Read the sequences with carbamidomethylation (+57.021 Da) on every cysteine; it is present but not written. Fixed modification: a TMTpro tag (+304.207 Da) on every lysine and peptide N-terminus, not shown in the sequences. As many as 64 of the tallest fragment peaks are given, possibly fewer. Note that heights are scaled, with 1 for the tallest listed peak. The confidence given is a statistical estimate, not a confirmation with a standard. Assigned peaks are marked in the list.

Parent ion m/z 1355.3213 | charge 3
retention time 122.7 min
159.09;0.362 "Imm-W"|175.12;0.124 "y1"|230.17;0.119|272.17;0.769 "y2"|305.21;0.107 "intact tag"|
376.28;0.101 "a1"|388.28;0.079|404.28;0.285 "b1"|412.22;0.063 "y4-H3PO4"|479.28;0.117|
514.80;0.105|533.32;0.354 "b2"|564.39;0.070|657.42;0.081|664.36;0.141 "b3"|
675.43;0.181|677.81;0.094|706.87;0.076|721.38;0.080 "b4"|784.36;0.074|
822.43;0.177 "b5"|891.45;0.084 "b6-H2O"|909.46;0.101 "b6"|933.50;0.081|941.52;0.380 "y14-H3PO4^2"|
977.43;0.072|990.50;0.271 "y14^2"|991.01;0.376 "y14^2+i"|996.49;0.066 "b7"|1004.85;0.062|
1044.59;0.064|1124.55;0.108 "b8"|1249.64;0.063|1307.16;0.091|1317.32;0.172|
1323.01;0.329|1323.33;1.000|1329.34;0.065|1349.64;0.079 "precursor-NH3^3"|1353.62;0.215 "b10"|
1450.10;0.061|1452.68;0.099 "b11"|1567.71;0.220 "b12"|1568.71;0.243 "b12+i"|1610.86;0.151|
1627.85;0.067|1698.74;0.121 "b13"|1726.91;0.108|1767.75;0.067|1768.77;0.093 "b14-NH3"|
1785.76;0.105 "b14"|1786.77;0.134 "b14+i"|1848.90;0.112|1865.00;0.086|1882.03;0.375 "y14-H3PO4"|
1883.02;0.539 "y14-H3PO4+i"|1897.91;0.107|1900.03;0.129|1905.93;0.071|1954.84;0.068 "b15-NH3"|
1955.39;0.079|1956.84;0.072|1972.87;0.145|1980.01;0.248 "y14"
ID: VEMGTSSQNDVDMSWIPQETLNQINKAS[+79.9663]PR
Posterior probability: 0.98
Alternatives: none
Mods: phosphorylation on S28 | Bond coverage: 16 of 29 | Residues whose order the peaks leave open: N9-D10, W15-I16, P17-S28

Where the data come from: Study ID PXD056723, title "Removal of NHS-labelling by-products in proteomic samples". The study covers Homo sapiens and Bos taurus. Sample conditions: strain: Expi293; material: cell line tryptic peptides; treatment: pooled quench conditions; extract: phosphopeptide enriched (Zr IMAC); pooled channels: Tris, hydroxylamine, methylamine quench. Peptides were generated by digestion with trypsin. Peptides were fragmented with HCD and the spectra were recorded on Orbitrap Ascend.